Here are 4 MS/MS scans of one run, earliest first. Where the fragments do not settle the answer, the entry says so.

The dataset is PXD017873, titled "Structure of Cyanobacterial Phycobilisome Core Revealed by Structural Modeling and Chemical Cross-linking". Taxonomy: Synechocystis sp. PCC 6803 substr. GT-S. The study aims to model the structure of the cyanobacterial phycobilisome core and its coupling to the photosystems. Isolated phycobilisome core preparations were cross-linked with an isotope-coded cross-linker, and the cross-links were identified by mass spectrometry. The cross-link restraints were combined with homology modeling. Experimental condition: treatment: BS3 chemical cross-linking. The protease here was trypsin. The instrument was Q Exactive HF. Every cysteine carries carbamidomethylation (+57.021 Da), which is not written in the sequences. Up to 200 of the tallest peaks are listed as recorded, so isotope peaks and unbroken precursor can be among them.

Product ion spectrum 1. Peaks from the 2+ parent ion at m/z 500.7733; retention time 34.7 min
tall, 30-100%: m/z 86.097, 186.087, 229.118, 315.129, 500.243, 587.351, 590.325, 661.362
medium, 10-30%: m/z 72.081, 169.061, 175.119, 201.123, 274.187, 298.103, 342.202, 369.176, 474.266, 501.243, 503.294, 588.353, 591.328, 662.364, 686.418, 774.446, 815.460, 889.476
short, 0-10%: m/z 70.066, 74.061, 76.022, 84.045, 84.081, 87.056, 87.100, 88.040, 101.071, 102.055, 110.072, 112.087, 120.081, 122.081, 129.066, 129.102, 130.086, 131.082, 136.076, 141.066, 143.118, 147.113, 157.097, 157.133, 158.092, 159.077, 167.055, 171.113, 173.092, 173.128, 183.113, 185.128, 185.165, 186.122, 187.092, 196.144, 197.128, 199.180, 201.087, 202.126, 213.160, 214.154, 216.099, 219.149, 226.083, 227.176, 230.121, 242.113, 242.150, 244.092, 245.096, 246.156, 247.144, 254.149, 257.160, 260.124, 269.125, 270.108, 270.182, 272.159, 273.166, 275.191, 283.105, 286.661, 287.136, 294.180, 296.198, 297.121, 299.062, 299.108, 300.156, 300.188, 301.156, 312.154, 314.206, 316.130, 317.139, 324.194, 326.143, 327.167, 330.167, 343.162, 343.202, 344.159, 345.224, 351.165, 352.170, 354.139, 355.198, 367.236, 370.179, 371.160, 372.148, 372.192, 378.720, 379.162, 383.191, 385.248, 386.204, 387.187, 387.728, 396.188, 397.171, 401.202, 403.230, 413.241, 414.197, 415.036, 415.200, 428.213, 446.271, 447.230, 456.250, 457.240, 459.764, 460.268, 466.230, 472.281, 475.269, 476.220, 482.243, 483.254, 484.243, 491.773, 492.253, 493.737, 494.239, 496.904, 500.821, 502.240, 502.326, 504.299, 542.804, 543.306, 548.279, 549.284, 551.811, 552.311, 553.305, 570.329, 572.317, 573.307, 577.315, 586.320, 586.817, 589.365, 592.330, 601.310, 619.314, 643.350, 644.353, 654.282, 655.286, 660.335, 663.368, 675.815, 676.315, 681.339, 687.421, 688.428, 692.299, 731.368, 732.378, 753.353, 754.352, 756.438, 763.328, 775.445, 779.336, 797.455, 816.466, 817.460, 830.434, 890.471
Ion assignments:
y(1) +R 175.12
y(2) +V 274.19
y(3) +E 403.23
y(4) +A 474.27
y(5) +L 587.35
y(5)^2 294.18
y(6) +V 686.42
y(7) +E 815.46
b(2) +AN 186.09
b(3) +E 315.13
b(4) +V 414.20
y(2)-NH3 257.16
y(3)-NH3 386.20
y(4)-NH3 457.24
y(5)-NH3 570.33
y(7)-H2O 797.46
b(2)-NH3 169.06
b(3)-H2O 297.12
b(3)-NH3 298.10
b(4)-H2O 396.19
b(4)-NH3 397.17
a(2) 158.09
a(3) 287.14
parent-H2O^2 491.77
internal LA-CO 157.13
internal AE-CO 173.09
internal LA 185.13
internal VL-CO 185.17
internal AE 201.09
internal EV-CO 201.12
internal VL 213.16
internal NE-CO 216.10
internal NE-H2O 226.08
internal EV 229.12
internal NE 244.09
internal AEV 300.16
internal EVL-H2O 324.19
internal EVL 342.20
internal NEV 343.16
internal EVLA 413.24
imm. V 72.08
imm. E-H2O 84.05
imm. L/I 86.10
imm. N 87.06
imm. E 102.06
imm. R-NH3 112.09
imm. L/I iso1 87.10
b(2) iso1 187.09
internal EV-CO iso1 202.13
internal EV iso1 230.12
internal NE iso1 245.10
y(2) iso1 275.19
b(3)-NH3 iso1 299.11
internal AEV iso1 301.16
b(3) iso1 316.13
internal EVL iso1 343.20
b(4) iso1 415.20
y(4) iso1 475.27
y(5) iso1 588.35
y(6) iso1 687.42
y(6) iso2 688.43
y(7) iso1 816.47
Sequence: ANEVLAEVR
Match confidence: 0.99
Runners-up: none in contention

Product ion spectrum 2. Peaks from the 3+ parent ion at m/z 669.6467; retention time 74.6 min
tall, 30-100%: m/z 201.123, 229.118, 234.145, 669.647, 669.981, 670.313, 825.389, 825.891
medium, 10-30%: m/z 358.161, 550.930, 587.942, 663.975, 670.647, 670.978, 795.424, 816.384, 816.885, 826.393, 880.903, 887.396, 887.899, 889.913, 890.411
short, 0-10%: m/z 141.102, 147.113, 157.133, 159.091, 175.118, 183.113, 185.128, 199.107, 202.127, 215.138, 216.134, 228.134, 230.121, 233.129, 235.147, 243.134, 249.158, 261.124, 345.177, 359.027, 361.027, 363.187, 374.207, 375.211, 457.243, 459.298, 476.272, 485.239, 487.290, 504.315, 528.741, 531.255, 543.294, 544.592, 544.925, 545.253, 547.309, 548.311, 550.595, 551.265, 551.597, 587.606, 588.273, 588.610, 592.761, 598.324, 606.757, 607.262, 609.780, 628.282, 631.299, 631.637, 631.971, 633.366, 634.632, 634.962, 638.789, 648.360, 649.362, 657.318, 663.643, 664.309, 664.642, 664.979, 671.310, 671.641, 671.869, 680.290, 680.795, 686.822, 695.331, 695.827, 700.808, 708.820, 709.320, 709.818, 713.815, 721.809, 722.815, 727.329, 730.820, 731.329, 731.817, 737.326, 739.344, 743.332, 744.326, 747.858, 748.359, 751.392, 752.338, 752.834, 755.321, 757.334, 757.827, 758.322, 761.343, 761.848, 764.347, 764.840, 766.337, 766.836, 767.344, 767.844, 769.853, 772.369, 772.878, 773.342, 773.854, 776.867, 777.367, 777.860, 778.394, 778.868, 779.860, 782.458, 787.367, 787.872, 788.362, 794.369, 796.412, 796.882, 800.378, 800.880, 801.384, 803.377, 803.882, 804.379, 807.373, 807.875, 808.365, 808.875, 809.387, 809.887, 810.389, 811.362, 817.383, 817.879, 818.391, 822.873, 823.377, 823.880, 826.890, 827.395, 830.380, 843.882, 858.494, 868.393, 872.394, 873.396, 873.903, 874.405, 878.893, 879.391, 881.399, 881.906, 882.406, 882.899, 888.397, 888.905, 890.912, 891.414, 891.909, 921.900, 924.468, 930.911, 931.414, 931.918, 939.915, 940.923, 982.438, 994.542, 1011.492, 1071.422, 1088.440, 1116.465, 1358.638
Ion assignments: none
Sequence: none found

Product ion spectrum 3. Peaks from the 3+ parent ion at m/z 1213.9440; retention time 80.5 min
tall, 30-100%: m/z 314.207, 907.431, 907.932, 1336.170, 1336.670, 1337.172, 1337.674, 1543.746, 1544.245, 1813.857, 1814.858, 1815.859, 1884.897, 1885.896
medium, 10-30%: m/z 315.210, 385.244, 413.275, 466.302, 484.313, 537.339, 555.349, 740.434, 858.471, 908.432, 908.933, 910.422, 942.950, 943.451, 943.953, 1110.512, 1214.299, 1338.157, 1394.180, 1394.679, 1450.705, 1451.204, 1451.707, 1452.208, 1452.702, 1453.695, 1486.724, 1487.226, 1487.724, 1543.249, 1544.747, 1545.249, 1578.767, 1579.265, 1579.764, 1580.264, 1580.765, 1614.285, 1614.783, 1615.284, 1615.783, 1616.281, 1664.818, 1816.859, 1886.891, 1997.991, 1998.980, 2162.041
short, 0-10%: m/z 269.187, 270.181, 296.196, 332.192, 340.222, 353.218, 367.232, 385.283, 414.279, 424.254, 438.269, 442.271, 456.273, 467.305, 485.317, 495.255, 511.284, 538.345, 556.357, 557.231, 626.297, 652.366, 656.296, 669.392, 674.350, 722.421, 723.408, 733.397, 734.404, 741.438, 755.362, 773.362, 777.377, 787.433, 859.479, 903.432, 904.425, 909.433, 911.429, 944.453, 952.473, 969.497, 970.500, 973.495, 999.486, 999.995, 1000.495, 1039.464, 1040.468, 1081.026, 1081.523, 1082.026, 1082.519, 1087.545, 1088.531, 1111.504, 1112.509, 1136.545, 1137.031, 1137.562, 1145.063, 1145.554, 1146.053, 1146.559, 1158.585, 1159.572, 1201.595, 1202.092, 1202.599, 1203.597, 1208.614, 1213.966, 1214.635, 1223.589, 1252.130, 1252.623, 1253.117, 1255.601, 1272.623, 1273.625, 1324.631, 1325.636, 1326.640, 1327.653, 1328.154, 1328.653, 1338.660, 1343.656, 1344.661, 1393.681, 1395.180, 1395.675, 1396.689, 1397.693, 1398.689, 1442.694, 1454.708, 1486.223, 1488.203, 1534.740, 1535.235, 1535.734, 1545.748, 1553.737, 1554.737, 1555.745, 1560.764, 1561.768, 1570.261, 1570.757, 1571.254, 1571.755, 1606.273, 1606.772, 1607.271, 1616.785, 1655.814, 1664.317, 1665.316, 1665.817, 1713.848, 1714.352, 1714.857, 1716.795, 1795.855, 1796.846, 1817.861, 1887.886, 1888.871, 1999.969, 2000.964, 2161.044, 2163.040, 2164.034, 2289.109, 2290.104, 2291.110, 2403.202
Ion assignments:
y(3) +QGK 332.19
y(4) +Y 495.26
y(5) +M 626.30
y(6) +F 773.36
y(7) +H 910.42
y(8) +E 1039.46
y(9) +A 1110.51
y(10) +L 1223.59
y(11) +T 1324.63
y(14) +TGA 1553.74
y(14)^2 777.38
y(15) +Y 1716.80
y(16) +P 1813.86
y(16)^2 907.43
y(17) +A 1884.90
y(17)^2 942.95
y(18) +L 1997.99
y(18)^2 999.49
y(19) +Y 2161.04
y(19)^2 1081.03
y(20) +Q 2289.11
y(20)^2 1145.06
y(21)^2 +L 1201.60
y(22)^2 +T 1252.13
y(24)^2 +PA 1336.17
y(25)^2 +D 1393.68
y(26)^2 +N 1450.71
y(27)^2 +A 1486.22
y(28)^2 +N 1543.25
y(29)^2 +A 1578.77
y(30)^2 +A 1614.29
b(3) +TIV 314.21
b(4) +V 413.28
b(5) +A 484.31
b(6) +A 555.35
b(7) +N 669.39
b(8) +A 740.43
b(10) +ND 969.50
y(16)-H2O 1795.86
y(16)-NH3 1796.85
y(20)-NH3^2 1136.55
y(24)-NH3^2 1327.65
y(28)-NH3^2 1534.74
y(29)-NH3^2 1570.26
b(3)-H2O 296.20
b(5)-H2O 466.30
b(6)-H2O 537.34
b(7)-NH3 652.37
b(8)-H2O 722.42
b(8)-NH3 723.41
b(10)-NH3 952.47
a(4) 385.28
internal VVA 270.18
internal PATLQ 511.28
internal PATLQY 674.35
b(3) iso1 315.21
b(4) iso1 414.28
b(5)-H2O iso1 467.31
b(5) iso1 485.32
b(6)-H2O iso1 538.35
b(6) iso1 556.36
b(8) iso1 741.44
y(16)^2 iso1 907.93
y(16)^2 iso2 908.43
y(16)^2 iso3 908.93
y(7) iso1 911.43
y(17)^2 iso1 943.45
y(17)^2 iso2 943.95
y(17)^2 iso3 944.45
b(10) iso1 970.50
y(18)^2 iso1 1000.00
y(18)^2 iso2 1000.50
y(8) iso1 1040.47
y(19)^2 iso1 1081.52
y(19)^2 iso2 1082.03
y(19)^2 iso3 1082.52
y(21)^2 iso1 1202.09
y(21)^2 iso2 1202.60
y(22)^2 iso1 1252.62
y(22)^2 iso2 1253.12
y(11) iso1 1325.64
y(11) iso2 1326.64
y(24)-NH3^2 iso1 1328.15
y(24)-NH3^2 iso2 1328.65
y(24)^2 iso1 1336.67
y(24)^2 iso2 1337.17
y(24)^2 iso3 1337.67
y(25)^2 iso1 1394.18
y(25)^2 iso2 1394.68
y(25)^2 iso3 1395.18
y(26)^2 iso1 1451.20
y(26)^2 iso2 1451.71
y(26)^2 iso3 1452.21
y(27)^2 iso1 1486.72
y(27)^2 iso2 1487.23
y(27)^2 iso3 1487.72
y(28)-NH3^2 iso1 1535.24
y(28)-NH3^2 iso2 1535.73
y(28)^2 iso1 1543.75
y(28)^2 iso2 1544.25
y(28)^2 iso3 1544.75
y(14) iso1 1554.74
y(14) iso2 1555.75
y(29)-NH3^2 iso1 1570.76
y(29)-NH3^2 iso2 1571.25
y(29)-NH3^2 iso3 1571.76
y(29)^2 iso1 1579.27
y(29)^2 iso2 1579.76
y(29)^2 iso3 1580.26
y(30)^2 iso1 1614.78
y(30)^2 iso2 1615.28
y(30)^2 iso3 1615.78
y(16) iso1 1814.86
y(16) iso2 1815.86
y(16) iso3 1816.86
y(17) iso1 1885.90
y(17) iso2 1886.89
y(17) iso3 1887.89
y(18) iso1 1998.98
y(18) iso2 1999.97
y(18) iso3 2000.96
y(19) iso1 2162.04
y(19) iso2 2163.04
y(19) iso3 2164.03
y(20) iso1 2290.10
y(20) iso2 2291.11
Sequence: TIVVAANANDPATLQYLAPYTGATLAEHFMYQGK
Match confidence: 0.99
Runners-up: none in contention

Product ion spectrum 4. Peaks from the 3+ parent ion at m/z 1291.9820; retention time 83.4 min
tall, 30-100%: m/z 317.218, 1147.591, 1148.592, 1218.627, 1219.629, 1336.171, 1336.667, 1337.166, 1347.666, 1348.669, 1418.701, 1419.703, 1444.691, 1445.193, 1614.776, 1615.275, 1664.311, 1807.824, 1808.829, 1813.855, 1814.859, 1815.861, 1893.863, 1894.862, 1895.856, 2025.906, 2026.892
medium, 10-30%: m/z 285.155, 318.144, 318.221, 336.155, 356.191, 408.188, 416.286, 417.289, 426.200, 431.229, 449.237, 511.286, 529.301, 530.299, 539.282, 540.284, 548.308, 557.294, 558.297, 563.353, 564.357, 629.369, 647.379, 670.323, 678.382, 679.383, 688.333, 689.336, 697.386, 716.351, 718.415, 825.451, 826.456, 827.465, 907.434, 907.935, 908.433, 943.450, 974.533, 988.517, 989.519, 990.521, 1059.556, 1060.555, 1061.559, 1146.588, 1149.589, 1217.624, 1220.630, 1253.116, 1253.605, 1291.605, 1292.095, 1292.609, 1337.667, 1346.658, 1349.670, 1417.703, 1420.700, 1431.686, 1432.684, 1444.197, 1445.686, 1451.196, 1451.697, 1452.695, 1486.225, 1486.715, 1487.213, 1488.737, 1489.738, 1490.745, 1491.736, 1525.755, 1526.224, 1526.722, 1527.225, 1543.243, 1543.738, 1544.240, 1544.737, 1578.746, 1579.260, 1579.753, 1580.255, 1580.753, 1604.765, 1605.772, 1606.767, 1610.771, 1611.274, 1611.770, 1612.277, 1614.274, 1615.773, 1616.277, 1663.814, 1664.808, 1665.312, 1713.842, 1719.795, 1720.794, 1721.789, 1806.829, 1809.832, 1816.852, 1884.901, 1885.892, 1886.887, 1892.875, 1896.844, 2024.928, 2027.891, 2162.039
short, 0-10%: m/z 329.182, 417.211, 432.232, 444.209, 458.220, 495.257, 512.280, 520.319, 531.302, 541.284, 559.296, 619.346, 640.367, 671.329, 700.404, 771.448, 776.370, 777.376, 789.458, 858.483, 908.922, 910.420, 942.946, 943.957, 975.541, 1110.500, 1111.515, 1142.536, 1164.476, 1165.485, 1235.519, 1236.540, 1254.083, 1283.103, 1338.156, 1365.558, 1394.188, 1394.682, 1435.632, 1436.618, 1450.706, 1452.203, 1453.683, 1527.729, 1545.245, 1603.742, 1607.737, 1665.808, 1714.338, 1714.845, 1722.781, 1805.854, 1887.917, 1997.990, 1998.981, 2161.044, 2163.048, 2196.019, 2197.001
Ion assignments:
y(4) 495.26
y(7) +HFM 910.42
y(9) +AE 1110.50
y(14)^2 777.38
y(16) +PY 1813.86
y(16)^2 907.43
y(17) +A 1884.90
y(17)^2 942.95
y(18) +L 1997.99
y(19) +Y 2161.04
y(24)^2 1336.17
y(26)^2 +ND 1450.71
y(27)^2 +A 1486.23
y(28)^2 +N 1543.24
y(29)^2 +A 1578.75
y(30)^2 +A 1614.27
y(31)^2 +V 1663.81
b(3) +AYT 336.16
b(4) +I 449.24
b(5) +V 548.31
b(6) +V 647.38
b(7) +A 718.42
b(8) +A 789.46
b(10) +NA 974.53
y(30)-NH3^2 1605.77
b(3)-H2O 318.14
b(4)-H2O 431.23
b(5)-H2O 530.30
b(6)-H2O 629.37
b(7)-H2O 700.40
b(8)-H2O 771.45
internal VAAN 356.19
internal PATLQ 511.29
b(4)-H2O iso1 432.23
b(5)-H2O iso1 531.30
y(16)^2 iso1 907.94
y(16)^2 iso2 908.43
y(17)^2 iso1 943.45
y(17)^2 iso2 943.96
b(10) iso1 975.54
y(24)^2 iso1 1336.67
y(24)^2 iso2 1337.17
y(24)^2 iso3 1337.67
y(26)^2 iso1 1451.20
y(26)^2 iso2 1451.70
y(26)^2 iso3 1452.20
y(27)^2 iso1 1486.72
y(27)^2 iso2 1487.21
y(28)^2 iso1 1543.74
y(28)^2 iso2 1544.24
y(28)^2 iso3 1544.74
y(29)^2 iso1 1579.26
y(29)^2 iso2 1579.75
y(29)^2 iso3 1580.26
y(30)^2 iso1 1614.78
y(30)^2 iso2 1615.28
y(30)^2 iso3 1615.77
y(31)^2 iso1 1664.31
y(31)^2 iso2 1664.81
y(31)^2 iso3 1665.31
y(16) iso1 1814.86
y(16) iso2 1815.86
y(16) iso3 1816.85
y(17) iso1 1885.89
y(17) iso2 1886.89
y(18) iso1 1998.98
y(19) iso1 2162.04
y(19) iso2 2163.05
Sequence: AYTIVVAANANDPATLQYLAPYTGATLAEHFMYQGK
Match confidence: 0.90
Runners-up: none in contention